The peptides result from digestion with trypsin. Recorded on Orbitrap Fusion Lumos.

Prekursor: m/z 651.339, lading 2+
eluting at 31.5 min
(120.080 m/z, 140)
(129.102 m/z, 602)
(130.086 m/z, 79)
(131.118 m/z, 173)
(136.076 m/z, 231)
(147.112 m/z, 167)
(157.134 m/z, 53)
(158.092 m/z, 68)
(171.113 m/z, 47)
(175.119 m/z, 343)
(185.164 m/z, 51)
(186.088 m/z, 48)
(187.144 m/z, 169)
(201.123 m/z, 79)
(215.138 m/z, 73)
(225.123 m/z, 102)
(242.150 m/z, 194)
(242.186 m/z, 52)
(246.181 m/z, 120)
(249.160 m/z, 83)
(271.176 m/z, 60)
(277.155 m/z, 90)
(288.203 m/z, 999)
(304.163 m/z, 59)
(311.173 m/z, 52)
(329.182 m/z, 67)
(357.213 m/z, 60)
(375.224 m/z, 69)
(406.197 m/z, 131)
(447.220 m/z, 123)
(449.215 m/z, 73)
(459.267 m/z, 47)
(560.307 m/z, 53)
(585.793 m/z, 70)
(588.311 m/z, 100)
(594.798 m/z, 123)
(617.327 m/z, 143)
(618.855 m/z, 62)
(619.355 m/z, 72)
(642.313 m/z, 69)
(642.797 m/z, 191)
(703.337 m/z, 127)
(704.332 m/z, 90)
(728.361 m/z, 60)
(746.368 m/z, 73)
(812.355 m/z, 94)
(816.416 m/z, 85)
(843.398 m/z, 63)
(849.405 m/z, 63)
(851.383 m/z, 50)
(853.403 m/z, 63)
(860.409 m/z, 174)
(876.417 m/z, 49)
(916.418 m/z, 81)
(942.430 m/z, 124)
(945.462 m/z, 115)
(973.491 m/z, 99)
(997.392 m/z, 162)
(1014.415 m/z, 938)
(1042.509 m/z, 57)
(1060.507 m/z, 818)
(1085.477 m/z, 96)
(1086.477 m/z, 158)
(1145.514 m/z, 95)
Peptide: LKN(deam)ELDELNGR - 99%
Formula: C54H92N16O21
Calculated monoisotopic mass: 1300.6623 Da
Bonds covered: 8 of 10
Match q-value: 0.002
Measured neutral mass: 1300.663 Da
Matched peaks:
(120.080 m/z, 140) = n/a
(129.102 m/z, 602) = n/a
(130.086 m/z, 79) = n/a
(131.118 m/z, 173) = n/a
(136.076 m/z, 231) = n/a
(147.112 m/z, 167) = n/a
(157.134 m/z, 53) = n/a
(158.092 m/z, 68) = y1-NH3
(171.113 m/z, 47) = n/a
(175.119 m/z, 343) = y1
(185.164 m/z, 51) = n/a
(186.088 m/z, 48) = n/a
(187.144 m/z, 169) = n/a
(201.123 m/z, 79) = n/a
(215.138 m/z, 73) = n/a
(225.123 m/z, 102) = n/a
(242.150 m/z, 194) = n/a
(242.186 m/z, 52) = b2
(246.181 m/z, 120) = n/a
(249.160 m/z, 83) = n/a
(271.176 m/z, 60) = n/a
(277.155 m/z, 90) = n/a
(288.203 m/z, 999) = n/a
(304.163 m/z, 59) = n/a
(311.173 m/z, 52) = n/a
(329.182 m/z, 67) = n/a
(357.213 m/z, 60) = b3
(375.224 m/z, 69) = n/a
(406.197 m/z, 131) = n/a
(447.220 m/z, 123) = n/a
(449.215 m/z, 73) = n/a
(459.267 m/z, 47) = y4
(560.307 m/z, 53) = n/a
(585.793 m/z, 70) = y10-H2O++
(588.311 m/z, 100) = y5
(594.798 m/z, 123) = y10++
(617.327 m/z, 143) = n/a
(618.855 m/z, 62) = n/a
(619.355 m/z, 72) = n/a
(642.313 m/z, 69) = n/a
(642.797 m/z, 191) = n/a
(703.337 m/z, 127) = y6
(704.332 m/z, 90) = n/a
(728.361 m/z, 60) = n/a
(746.368 m/z, 73) = n/a
(812.355 m/z, 94) = n/a
(816.416 m/z, 85) = y7
(843.398 m/z, 63) = n/a
(849.405 m/z, 63) = n/a
(851.383 m/z, 50) = n/a
(853.403 m/z, 63) = n/a
(860.409 m/z, 174) = n/a
(876.417 m/z, 49) = n/a
(916.418 m/z, 81) = n/a
(942.430 m/z, 124) = n/a
(945.462 m/z, 115) = y8
(973.491 m/z, 99) = n/a
(997.392 m/z, 162) = n/a
(1014.415 m/z, 938) = n/a
(1042.509 m/z, 57) = n/a
(1060.507 m/z, 818) = n/a
(1085.477 m/z, 96) = n/a
(1086.477 m/z, 158) = n/a
(1145.514 m/z, 95) = n/a